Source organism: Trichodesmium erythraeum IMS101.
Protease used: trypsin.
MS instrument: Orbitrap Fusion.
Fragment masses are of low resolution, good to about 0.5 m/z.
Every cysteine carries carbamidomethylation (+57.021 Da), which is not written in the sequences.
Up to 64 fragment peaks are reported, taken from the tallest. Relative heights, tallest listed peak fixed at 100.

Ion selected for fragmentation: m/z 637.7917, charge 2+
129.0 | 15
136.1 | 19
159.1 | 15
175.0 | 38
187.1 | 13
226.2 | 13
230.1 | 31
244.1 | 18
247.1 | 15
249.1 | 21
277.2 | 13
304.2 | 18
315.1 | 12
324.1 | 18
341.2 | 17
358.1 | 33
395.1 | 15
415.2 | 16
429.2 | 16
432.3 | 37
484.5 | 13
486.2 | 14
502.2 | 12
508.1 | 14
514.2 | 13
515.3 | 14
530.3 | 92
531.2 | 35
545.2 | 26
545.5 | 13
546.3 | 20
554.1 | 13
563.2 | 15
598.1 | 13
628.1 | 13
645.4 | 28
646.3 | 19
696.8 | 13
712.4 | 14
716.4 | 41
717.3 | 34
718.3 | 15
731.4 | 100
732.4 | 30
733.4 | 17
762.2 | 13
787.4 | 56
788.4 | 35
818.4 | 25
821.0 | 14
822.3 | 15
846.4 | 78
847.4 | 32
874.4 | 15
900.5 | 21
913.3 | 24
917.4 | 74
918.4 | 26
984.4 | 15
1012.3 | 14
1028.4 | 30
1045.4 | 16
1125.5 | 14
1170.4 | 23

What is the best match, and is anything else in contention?
NDQADWLQER
Confidence: near certain

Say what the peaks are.
159.1,Imm-W
175.0,y1
230.1,b2
304.2,y2
341.2,b3-NH3
358.1,b3
415.2,y3-NH3
429.2,b4
432.3,y3
545.2,y4
731.4,y5
732.4,y5 iso1
846.4,y6
847.4,y6 iso1
917.4,y7
918.4,y7 iso1
1045.4,y8

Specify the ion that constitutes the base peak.
The ion y5 gives the peak at m/z 731.4; it corresponds to the last 5 residues (WLQER), charge 1+.

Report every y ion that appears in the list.
y1, y2, y3, y4, y5, y6, y7 and y8.

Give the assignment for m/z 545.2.
The peak at m/z 545.2 is the ion y4, which here means the last 4 residues (LQER), charge 1+.

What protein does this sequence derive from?
Cysteine desulfurase (Tery_4134, Q10X82), residues 384 to 393; number of other genes with the same peptide: 1.